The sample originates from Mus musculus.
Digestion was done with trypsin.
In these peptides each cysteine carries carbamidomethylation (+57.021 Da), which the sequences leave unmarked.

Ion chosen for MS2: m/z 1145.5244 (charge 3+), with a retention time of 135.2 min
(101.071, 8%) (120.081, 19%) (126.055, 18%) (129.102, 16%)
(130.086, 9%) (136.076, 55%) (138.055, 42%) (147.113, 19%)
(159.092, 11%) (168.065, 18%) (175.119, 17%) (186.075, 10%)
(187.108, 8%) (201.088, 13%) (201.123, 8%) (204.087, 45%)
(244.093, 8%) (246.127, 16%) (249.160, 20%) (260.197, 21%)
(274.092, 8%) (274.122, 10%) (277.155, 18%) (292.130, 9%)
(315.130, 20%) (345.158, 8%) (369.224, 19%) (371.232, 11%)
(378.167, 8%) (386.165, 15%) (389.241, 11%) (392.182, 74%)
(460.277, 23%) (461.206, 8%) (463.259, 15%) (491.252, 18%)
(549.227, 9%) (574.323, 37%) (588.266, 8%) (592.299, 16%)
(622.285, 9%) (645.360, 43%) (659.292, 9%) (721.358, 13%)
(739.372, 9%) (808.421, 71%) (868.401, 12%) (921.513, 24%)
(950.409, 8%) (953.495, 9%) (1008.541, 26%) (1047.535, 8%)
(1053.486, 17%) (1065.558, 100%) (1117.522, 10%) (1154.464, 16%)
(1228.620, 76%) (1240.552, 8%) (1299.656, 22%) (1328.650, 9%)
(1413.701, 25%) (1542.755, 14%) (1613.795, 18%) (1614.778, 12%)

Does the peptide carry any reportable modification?
Yes, report oxidation on M11.

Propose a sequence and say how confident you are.
- LYDVTFENAGM[Oxidation]YQCIAENAYGSIYANAELK | 0.99

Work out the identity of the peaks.
y1+ 147.11; y2+ 260.20; y3+ 389.24; y4+ 460.28; y5+ 574.32; y6+ 645.36; y7+ 808.42; y8+ 921.51; y9+ 1008.54; y10+ 1065.56; y11+ 1228.62; y12+ 1299.66; y13+ 1413.70; y14+ 1542.76; y15+ 1613.80; b2+ 277.16; b3+ 392.18; b4+ 491.25; b5+ 592.30; b6+ 739.37; b7+ 868.40; b9+ 1053.49; y1-H2O+ 129.10; y1-NH3+ 130.09; y3-H2O+ 371.23; y10-H2O+ 1047.54; b6-H2O+ 721.36; a2+ 249.16; a4+ 463.26; int(AE) 201.09; int(VT) 201.12; int(EN) 244.09; int(CI-CO) 246.13; int(CI) 274.12; int(YQ) 292.13; int(ENA) 315.13; int(CIA) 345.16; int(YDV) 378.17; int(AENA) 386.17; imm(Q) 101.07; imm(F) 120.08; imm(Y) 136.08

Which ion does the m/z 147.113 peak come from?
m/z: 147.113 | Ion: y1+ | Description: the last residue (K), charge 1+

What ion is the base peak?
The ion at m/z 1065.558 is y10+, corresponding to the last 10 residues (GSIYANAELK), charge 1+.